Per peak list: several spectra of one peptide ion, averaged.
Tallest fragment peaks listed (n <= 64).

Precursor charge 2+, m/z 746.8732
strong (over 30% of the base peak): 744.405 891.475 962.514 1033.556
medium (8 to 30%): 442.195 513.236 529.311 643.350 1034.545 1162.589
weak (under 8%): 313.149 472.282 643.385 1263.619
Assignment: ASATEAAFTNGPSLR (near certain, 99%)
Formula: C63H101N19O23
Stretches of unproven order: A1-A3, P12-R15
Peaks accounted for: 962.514 = y9; 891.475 = y8; 1033.556 = y10; 744.405 = y7; 529.311 = y5; 1034.545 = y10 M+1; 1162.589 = y11; 643.350 = y6; 442.195 = b5-H2O; 513.236 = b6-H2O; 313.149 = b4-H2O; 472.282 = y4; 1263.619 = y12

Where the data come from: Species sampled: Zea mays. The fragmentation method was CID.